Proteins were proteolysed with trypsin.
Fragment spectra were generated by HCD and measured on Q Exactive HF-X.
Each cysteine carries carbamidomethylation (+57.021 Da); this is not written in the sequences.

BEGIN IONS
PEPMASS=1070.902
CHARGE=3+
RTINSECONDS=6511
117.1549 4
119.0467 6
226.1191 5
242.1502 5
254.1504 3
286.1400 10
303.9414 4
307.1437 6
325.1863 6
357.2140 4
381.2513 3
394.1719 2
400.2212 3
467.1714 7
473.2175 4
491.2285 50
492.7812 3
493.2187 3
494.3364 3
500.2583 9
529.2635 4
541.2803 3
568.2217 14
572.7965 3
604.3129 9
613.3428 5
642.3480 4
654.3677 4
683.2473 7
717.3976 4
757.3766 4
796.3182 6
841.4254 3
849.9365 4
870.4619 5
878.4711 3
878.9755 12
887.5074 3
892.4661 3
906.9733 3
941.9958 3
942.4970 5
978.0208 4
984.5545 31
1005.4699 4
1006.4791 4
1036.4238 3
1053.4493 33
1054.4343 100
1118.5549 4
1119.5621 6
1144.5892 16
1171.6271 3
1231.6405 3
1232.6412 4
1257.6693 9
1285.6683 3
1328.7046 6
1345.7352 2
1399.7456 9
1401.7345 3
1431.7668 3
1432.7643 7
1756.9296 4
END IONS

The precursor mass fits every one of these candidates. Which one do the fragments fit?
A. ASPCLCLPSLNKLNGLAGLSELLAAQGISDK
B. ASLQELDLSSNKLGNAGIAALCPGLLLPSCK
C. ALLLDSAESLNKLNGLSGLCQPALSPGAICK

The answer is B. The b and y ions that match come to 5 for A, 20 for B and 1 for C.

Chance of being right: 99%
Peak assignments: 307.14 [y2 +CK], 394.17 [y3 +S], 491.23 [y4 +P], 604.31 [y5 +L], 717.40 [y6 +L], 887.51 [y8 +GL], 984.55 [y9 +P], 492.78 [y9++], 1144.59 [y10 +C], 572.80 [y10++], 1257.67 [y11 +L], 1328.70 [y12 +A], 400.22 [b4], 529.26 [b5 +E], 642.35 [b6 +L], 757.38 [b7 +D], 870.46 [b8 +L], 1399.75 [b13], 849.94 [b17++], 942.00 [b19++ +IA], 473.22 [y4-H2O], 254.15 [b3-H2O], 841.43 [b17-NH3++], 242.15 [int(AGI)], 381.25 [int(PGLL)], 494.34 [int(PGLLL)], 942.50 [b19++ 13C]
Probably mixed in: GLDVPQVSLIINYDLPNNR, 2+, precursor 1070.58. Ions: 286.14 [b3], 500.26 [y4], 613.34 [y5], 1005.47 [y8], 1118.55 [y9], 1231.64 [y10], 1431.77 [y12]